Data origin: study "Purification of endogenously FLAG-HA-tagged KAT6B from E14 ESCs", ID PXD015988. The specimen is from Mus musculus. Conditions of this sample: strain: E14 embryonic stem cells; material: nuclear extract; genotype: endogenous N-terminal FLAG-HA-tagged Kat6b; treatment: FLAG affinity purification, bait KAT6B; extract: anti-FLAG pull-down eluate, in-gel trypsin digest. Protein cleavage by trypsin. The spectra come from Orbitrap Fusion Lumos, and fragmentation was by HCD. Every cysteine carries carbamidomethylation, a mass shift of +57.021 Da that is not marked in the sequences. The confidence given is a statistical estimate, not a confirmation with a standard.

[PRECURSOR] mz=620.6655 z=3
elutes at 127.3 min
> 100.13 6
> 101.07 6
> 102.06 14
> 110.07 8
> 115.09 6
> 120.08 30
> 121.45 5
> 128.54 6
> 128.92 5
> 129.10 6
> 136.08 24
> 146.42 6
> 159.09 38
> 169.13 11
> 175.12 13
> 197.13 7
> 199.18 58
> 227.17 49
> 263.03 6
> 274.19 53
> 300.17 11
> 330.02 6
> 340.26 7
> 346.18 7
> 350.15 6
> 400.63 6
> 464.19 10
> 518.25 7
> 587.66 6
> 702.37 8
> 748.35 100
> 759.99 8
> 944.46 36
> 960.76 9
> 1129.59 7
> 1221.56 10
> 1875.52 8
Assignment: LILLWYNPVTEEDVR
Confidence: high, 99%
Could also be: n/a
Modified residues: none | Molecular formula: C87H134N20O25 | Explained intensity: 71% | Bond coverage: 7 of 14 | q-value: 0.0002 | Source protein: Non-SMC condensin I complex, subunit G (Ncapg, E9PWG6) | Position in protein: 731-745
Peak identities: 175.12 y1 | 274.19 y2 | 518.25 y4 | 748.35 y6 | 944.46 y8 | 227.17 b2 | 340.26 b3 | 199.18 a2 | 169.13 int(PV-CO) | 197.13 int(PV) | 300.17 int(LW) | 350.15 int(WY) | 102.06 E immonium | 136.08 Y immonium | 159.09 W immonium